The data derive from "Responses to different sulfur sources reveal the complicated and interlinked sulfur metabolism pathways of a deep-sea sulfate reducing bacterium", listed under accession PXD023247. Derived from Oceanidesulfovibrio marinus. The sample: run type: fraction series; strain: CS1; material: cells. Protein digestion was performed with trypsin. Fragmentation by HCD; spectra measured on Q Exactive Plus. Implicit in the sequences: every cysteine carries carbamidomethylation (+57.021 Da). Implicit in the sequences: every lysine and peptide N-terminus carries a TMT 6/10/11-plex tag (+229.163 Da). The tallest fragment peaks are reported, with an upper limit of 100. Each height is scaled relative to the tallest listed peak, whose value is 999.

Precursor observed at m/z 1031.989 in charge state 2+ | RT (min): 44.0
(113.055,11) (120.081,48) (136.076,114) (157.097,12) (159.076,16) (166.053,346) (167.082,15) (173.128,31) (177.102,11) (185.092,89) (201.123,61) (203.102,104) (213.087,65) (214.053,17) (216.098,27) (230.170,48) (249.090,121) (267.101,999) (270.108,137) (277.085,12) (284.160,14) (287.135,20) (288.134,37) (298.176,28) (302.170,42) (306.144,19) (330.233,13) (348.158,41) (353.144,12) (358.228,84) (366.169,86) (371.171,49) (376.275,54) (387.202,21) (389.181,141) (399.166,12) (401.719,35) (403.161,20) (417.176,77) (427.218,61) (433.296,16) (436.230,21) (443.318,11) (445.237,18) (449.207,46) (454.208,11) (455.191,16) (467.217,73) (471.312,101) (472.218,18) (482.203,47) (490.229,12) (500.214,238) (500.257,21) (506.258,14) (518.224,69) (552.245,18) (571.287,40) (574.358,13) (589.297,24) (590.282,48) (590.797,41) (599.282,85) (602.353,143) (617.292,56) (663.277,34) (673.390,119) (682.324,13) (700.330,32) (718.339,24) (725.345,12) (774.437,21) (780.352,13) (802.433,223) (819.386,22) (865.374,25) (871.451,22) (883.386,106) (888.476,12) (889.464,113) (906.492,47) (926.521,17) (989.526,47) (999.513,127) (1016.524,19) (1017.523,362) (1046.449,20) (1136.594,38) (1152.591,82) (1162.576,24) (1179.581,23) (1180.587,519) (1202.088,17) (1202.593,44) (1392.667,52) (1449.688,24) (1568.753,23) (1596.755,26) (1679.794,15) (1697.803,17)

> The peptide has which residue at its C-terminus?
M (methionine).

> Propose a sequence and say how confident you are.
1. QLMAESQYPDGFTVTM(ox), near certain

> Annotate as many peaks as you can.
166.05	y1
267.10	y2
366.17	y3
467.22	y4
883.39	y8
1046.45	y9
358.23	b1
471.31	b2
602.35	b3
673.39	b4
802.43	b5
889.46	b6
1017.52	b7
1180.59	b8
1392.67	b10
1449.69	b11
1596.76	b12
1697.80	b13
203.10	y2-CH4SO
249.09	y2-H2O
302.17	y3-CH4SO
348.16	y3-H2O
449.21	y4-H2O
819.39	y8-CH4SO
865.37	y8-H2O
871.45	b6-H2O
999.51	b7-H2O
1162.58	b8-H2O
1679.79	b13-H2O
330.23	a1
443.32	a2
574.36	a3
774.44	a5
989.53	a7
1152.59	a8
1568.75	a12
173.13	int(TV-CO)
185.09	int(PD-CO)
201.12	int(TV)
213.09	int(PD)
216.10	int(SQ)
270.11	int(PDG)
288.13	int(GFT-H2O)
306.14	int(GFT)
389.18	int(QYP)
417.18	int(PDGF)
518.22	int(PDGFT)
617.29	int(PDGFTV)
120.08	imm. F
136.08	imm. Y
230.17	whole tag

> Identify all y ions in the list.
y1, y2, y3, y4, y8 and y9.

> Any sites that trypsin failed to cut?
None present.